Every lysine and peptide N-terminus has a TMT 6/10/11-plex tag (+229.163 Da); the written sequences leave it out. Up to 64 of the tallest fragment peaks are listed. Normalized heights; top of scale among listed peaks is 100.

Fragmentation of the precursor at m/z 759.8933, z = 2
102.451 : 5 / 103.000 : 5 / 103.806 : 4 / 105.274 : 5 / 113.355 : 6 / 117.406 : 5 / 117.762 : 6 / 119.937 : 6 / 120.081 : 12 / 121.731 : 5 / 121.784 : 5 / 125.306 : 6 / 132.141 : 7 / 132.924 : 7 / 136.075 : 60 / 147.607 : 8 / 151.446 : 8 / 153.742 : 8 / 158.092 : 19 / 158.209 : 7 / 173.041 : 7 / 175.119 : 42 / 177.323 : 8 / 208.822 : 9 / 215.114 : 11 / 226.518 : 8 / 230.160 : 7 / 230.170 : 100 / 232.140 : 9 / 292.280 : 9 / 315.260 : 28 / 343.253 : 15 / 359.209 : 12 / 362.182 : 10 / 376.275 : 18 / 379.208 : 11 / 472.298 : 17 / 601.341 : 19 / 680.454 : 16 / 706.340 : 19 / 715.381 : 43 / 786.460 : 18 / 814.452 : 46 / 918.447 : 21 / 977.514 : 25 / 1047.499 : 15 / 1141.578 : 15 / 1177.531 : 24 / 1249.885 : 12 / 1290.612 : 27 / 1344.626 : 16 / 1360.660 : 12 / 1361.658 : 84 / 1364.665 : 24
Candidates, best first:
1) LEENVYYFGR (prob. 99%)
Monoisotopic mass: 1517.7717 Da
Precursor mass error: +0.2 ppm
Intensity explained: 55%
Backbone bonds with an ion: 9 of 9
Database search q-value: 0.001
Peak annotations: 120.081 -> imm F; 136.075 -> imm Y; 158.092 -> y_1-NH3; 175.119 -> y_1; 215.114 -> y_2-NH3; 230.170 -> tag ion; 232.140 -> y_2; 315.260 -> a_1; 343.253 -> b_1; 362.182 -> y_3-NH3; 379.208 -> y_3; 472.298 -> b_2; 601.341 -> b_3; 715.381 -> b_4; 786.460 -> a_5; 814.452 -> b_5; 918.447 -> y_7; 977.514 -> b_6; 1047.499 -> y_8

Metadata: Derived from Canis lupus familiaris. Conditions of this sample: strain: MDCK-II. Digest: trypsin. The mass spectrometer was Orbitrap Fusion Lumos.